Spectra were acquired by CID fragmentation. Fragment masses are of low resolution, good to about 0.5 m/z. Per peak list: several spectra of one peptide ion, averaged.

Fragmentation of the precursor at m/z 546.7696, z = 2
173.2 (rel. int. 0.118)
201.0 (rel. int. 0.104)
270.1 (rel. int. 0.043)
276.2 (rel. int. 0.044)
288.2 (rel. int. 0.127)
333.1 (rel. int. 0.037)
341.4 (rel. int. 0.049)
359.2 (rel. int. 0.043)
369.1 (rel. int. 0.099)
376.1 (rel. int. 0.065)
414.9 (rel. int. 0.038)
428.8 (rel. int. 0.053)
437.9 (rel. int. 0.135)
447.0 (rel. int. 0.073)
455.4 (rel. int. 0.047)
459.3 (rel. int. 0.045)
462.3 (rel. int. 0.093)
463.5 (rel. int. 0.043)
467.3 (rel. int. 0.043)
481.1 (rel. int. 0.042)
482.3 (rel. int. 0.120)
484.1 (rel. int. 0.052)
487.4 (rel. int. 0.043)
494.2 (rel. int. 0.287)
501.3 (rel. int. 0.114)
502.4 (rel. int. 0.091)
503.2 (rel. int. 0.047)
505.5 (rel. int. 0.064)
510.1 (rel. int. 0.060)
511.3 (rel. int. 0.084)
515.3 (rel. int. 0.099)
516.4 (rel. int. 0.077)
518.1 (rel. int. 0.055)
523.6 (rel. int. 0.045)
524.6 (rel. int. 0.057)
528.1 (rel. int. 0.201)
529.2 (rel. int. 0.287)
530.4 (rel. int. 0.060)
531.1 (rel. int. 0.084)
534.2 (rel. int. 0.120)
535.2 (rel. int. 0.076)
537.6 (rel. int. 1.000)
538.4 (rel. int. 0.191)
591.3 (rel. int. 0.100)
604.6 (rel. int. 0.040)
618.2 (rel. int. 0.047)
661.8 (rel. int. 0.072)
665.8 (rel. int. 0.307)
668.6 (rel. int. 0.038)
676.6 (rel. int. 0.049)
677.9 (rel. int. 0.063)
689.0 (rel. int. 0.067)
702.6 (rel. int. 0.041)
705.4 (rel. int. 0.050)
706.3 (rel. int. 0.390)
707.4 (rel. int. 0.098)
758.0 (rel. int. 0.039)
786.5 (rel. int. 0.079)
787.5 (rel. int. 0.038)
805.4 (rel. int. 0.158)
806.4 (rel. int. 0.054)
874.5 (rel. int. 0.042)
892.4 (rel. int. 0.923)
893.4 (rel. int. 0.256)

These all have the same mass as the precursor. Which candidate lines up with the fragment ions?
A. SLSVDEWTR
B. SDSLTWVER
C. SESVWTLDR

A, sequence SLSVDEWTR. Matches among the b and y ions: 11 for A, 1 for B and 1 for C.

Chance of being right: 99%
Ion assignments: 173.2 a(2); 201.0 b(2); 270.1 b(3)-H2O; 276.2 y(2); 288.2 b(3); 359.2 a(4); 437.9 y(7)-H2O 2+; 462.3 y(3); 537.6 prec-H2O 2+; 591.3 y(4); 706.3 y(5); 707.4 y(5) M+1; 805.4 y(6); 806.4 y(6) M+1; 874.5 y(7)-H2O; 892.4 y(7); 893.4 y(7) M+1